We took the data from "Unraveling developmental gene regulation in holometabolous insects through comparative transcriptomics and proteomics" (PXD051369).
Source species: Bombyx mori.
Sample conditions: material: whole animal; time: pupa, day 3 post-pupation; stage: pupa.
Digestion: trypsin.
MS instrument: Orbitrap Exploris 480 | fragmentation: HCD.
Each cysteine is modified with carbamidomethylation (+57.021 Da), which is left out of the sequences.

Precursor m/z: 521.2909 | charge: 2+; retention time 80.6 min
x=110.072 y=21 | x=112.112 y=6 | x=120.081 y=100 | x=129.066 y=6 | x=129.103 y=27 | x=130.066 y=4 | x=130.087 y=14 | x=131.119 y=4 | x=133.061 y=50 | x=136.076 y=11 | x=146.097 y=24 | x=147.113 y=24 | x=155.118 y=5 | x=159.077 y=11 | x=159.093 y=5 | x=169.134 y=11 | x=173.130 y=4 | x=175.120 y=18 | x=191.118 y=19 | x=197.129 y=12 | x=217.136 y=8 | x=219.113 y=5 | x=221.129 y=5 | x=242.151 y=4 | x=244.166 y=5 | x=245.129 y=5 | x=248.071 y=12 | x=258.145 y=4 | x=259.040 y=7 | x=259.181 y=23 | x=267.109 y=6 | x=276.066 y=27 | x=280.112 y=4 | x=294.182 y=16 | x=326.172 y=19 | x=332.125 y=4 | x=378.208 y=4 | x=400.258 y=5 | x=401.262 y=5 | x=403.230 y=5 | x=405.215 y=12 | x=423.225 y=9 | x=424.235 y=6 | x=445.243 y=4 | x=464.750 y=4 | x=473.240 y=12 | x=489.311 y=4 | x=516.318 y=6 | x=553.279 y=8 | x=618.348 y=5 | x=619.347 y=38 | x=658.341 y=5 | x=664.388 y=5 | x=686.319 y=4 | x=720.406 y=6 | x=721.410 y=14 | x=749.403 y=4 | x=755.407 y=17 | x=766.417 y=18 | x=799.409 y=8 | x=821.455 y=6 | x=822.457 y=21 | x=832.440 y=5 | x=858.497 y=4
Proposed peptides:
1. (+26)-IFHELTQK - toss-up
Fragment ions: 147.113: y1, 618.348: y5, 755.407: y6, 378.208: y6^2, 424.235: b3, 553.279: b4, 129.103: y1-H2O, 130.087: y1-NH3, 258.145: y2-NH3, 749.403: b6-H2O, 112.112: a1, 259.181: a2, 110.072: immonium H, 120.081: immonium F